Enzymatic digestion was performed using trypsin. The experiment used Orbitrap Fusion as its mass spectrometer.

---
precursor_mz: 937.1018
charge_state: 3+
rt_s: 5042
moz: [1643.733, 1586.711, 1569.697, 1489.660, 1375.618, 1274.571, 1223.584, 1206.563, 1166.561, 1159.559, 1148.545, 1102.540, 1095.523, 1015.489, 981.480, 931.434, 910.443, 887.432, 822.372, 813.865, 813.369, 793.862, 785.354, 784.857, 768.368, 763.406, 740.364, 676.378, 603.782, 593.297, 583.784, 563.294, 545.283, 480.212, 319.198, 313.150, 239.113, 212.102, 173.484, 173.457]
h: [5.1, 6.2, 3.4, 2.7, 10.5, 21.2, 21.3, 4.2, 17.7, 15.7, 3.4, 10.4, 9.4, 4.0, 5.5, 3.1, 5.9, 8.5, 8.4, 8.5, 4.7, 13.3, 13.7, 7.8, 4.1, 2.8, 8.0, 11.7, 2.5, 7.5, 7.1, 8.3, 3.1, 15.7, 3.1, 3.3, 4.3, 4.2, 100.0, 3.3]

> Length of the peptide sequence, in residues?
27 residues long.

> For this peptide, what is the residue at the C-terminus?
That is lysine (K).

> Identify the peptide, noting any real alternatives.
HTGPGILSM[Oxidation]ANAGPNTN[Deamidated]GSQFFIC[Carboxymethyl]TAK
Probability: 0.99

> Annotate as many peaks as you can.
int PN at 212.102, b2 at 239.113, int PNT at 313.150, y3 at 319.198, y4 at 480.212, b6-H2O at 545.283, b6 at 563.294, b12 2+ at 583.784, y5 at 593.297, b13-NH3 2+ at 603.782, b7 at 676.378, y6 at 740.364, b8 at 763.406, b16 2+ at 768.368, y14-H2O 2+ at 784.857, y14-NH3 2+ at 785.354, y14 2+ at 793.862, y15-H2O 2+ at 813.369, y15-NH3 2+ at 813.865, y15 2+ at 822.372, y7 at 887.432, b9 at 910.443, parent-NH3 3+ at 931.434, b10 at 981.480, y8 at 1015.489, b11 at 1095.523, b12-H2O at 1148.545, b12 at 1166.561, b13-NH3 at 1206.563, b13 at 1223.584, y11 at 1274.571, y12 at 1375.618, y13 at 1489.660, y14-NH3 at 1569.697, y14 at 1586.711, y15 at 1643.733

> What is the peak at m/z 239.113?
The ion b2 gives the peak at m/z 239.113; it corresponds to the first 2 residues (HT), charge 1+.

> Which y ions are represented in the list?
y3, y4, y5, y6, y7, y8, y11, y12, y13, y14 and y15.

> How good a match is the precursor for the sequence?
Calculated m/z 937.1022 implies an error of -0.4 ppm.